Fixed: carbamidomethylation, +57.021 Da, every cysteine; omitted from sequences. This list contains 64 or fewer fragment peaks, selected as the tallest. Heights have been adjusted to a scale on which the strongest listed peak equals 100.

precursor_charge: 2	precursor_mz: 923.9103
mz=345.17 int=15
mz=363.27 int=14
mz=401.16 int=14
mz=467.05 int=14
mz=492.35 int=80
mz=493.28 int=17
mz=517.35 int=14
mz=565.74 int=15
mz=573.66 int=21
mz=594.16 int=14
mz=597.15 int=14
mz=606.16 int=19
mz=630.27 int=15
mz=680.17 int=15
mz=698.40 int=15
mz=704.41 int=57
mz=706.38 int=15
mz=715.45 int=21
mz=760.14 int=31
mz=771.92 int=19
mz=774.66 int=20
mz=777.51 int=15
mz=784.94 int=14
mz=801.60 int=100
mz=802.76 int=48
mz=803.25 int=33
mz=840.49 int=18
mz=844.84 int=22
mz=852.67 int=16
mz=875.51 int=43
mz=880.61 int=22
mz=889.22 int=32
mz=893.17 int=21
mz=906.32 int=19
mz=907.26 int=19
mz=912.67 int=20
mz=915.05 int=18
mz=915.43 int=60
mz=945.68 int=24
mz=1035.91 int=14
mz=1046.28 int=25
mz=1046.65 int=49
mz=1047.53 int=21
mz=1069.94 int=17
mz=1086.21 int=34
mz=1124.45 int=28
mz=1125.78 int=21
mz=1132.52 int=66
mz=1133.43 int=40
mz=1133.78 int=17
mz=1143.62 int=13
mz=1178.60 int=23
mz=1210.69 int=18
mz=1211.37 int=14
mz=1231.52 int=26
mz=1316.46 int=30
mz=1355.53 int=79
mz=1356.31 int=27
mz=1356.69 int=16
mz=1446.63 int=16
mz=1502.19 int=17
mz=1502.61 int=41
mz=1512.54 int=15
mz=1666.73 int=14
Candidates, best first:
1) [Formyl]-KEDTNVGCNPPDFPTK, probability 70%
Measured neutral mass: 1845.806 Da
Annotation: 345.17 [y3], 401.16 [b3], 492.35 [y4], 493.28 [y4 isotope], 698.40 [b6-NH3], 704.41 [y6], 715.45 [b6], 801.60 [y7], 802.76 [y7 isotope], 915.05 [parent-H2O++], 915.43 [y8], 1046.65 [b9], 1047.53 [b9 isotope], 1132.52 [y10], 1133.43 [y10 isotope], 1143.62 [b10], 1231.52 [y11], 1355.53 [b12], 1446.63 [y13], 1502.61 [b13]

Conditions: The sample was sourced from Prymnesium parvum. The sample: strain: 12B1; material: lyophilized cell pellet; extract: tryptic peptides (urea/SDS lysate). The proteins were cleaved with trypsin. Spectra were acquired by CID fragmentation; the instrument was Orbitrap Fusion. Fragment masses are of low resolution, good to about 0.5 m/z.